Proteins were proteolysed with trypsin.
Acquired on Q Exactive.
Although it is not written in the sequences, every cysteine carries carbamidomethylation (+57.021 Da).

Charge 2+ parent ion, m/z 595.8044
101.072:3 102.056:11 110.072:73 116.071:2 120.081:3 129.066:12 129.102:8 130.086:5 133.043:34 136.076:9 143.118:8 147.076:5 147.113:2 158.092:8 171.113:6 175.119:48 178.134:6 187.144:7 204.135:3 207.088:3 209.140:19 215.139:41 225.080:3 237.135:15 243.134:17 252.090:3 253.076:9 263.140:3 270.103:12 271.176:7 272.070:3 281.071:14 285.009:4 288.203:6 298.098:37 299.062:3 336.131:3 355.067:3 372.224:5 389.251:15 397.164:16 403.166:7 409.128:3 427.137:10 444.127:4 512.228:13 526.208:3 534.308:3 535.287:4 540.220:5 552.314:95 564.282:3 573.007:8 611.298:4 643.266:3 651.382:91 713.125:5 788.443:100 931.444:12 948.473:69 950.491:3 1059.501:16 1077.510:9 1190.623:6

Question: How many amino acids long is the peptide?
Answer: Residues: 9.

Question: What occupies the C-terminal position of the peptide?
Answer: R, that is, arginine.

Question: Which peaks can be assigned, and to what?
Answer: 102.056 is imm(E); 110.072 is imm(H); 133.043 is imm(C(cam)); 136.076 is imm(Y); 158.092 is y1-NH3; 175.119 is y1; 209.140 is int(HV-CO); 215.139 is a2; 237.135 is int(HV); 243.134 is b2; 263.140 is int(VY); 270.103 is int(CH-CO); 271.176 is y2-NH3; 288.203 is y2; 298.098 is int(CH); 372.224 is y3-NH3; 389.251 is y3; 397.164 is int(CHV); 403.166 is b3; 409.128 is int(ECH-H2O); 427.137 is int(ECH); 512.228 is a4; 526.208 is int(ECHV); 534.308 is y4-H2O; 535.287 is y4-NH3; 540.220 is b4; 552.314 is y4; 651.382 is y5; 788.443 is y6; 931.444 is y7-NH3; 948.473 is y7; 1059.501 is y8-H2O; 1077.510 is y8

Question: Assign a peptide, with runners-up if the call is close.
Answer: LECHVYTIR
Reliability: very high
Could also be: nothing close

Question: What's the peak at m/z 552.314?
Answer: m/z 552.314 is assigned as y4, that is, the last 4 residues (YTIR), charge 1+.

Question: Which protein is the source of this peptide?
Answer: glycerophosphodiester phosphodiesterase (glpQ, A0AAE6IW36, Treponema phagedenis), residues 304 to 312.